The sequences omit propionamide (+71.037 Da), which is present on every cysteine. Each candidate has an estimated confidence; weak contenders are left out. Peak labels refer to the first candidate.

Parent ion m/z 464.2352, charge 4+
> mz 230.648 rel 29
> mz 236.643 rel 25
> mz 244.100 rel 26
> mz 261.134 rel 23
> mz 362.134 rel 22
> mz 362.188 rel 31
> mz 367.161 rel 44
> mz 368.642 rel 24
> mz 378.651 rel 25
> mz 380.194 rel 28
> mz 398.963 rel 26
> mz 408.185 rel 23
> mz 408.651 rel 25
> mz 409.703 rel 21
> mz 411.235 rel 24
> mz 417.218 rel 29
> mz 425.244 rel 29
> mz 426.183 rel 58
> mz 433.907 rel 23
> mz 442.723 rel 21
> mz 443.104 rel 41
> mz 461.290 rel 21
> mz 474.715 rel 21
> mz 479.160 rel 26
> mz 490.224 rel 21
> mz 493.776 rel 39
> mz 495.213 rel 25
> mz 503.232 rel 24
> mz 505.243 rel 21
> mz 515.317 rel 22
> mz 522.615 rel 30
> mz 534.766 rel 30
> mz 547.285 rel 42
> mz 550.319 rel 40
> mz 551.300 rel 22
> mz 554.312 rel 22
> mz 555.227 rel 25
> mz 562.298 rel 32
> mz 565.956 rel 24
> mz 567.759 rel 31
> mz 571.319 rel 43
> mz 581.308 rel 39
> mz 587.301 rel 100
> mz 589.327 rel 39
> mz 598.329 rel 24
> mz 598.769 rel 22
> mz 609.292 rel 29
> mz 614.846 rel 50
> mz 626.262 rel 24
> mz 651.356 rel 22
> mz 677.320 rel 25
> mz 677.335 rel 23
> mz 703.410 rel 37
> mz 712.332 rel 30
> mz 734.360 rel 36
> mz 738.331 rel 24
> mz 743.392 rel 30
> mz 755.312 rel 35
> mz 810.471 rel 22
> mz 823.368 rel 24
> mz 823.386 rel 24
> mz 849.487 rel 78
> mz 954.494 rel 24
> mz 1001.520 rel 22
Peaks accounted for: y7 849.487; b5 426.183; y10++ 614.846; internal-T[-18.0106]PGE 367.161; y5-H2O 571.319; y9++ 550.319; y8++ 493.776; y5 589.327; b8 755.312; b11-H2O++ 567.759; y13++ 743.392; y7++ 425.244; y4++ 230.648; internal-EIH 380.194; b6 555.227; b10++ 503.232; b7 626.262; y11+++ 433.907
Top candidate: GMT[-18.0106]PGEAEIHFLENAKK (prob. 75%); or GMTPGE[-18.0106]AEIHFLENAKK (prob. 10%)
Localization is not certain.
Measured neutral mass: 1852.912 Da

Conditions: The biological source of the sample is Homo sapiens. The sample: material: cerebral cortex; clinical group: Alzheimer disease; extract: sarkosyl-insoluble fraction. Digestion: trypsin. Recorded on timsTOF Pro.